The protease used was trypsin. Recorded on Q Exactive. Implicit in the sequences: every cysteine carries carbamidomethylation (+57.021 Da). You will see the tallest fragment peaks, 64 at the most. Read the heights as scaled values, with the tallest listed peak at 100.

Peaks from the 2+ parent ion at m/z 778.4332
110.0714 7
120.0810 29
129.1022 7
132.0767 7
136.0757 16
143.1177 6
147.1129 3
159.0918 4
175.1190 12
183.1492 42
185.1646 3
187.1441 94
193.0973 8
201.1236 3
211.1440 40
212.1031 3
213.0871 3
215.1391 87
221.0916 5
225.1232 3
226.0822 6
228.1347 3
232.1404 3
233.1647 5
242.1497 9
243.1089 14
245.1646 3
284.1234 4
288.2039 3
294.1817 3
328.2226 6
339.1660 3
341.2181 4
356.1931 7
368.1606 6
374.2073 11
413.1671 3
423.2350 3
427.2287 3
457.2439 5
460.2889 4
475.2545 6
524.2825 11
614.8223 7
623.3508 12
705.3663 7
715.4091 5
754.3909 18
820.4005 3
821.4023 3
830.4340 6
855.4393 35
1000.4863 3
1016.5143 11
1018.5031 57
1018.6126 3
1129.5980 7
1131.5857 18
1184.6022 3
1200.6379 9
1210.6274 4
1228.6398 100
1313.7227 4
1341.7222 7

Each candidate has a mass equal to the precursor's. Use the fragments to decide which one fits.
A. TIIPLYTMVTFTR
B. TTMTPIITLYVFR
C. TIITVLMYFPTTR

A (TIIPLYTMVTFTR).

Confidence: 99%
Peak annotations: y10 (1228.6398); a2 (187.1441); b2 (215.1391); y8 (1018.5031); int. IP-CO (183.1492); int. IP (211.1440); y7 (855.4393); imm(F) (120.0810); y6 (754.3909); y9 (1131.5857); imm(Y) (136.0757); y5 (623.3508); y1 (175.1190); y4 (524.2825); int. PLY (374.2073); int. PLYTMV (705.3663); y10(2+) (614.8223); y11 (1341.7222); int. PLYT (475.2545); b3 (328.2226); y10-H2O (1210.6274); y3 (423.2350); int. VT (201.1236); y8-H2O (1000.4863)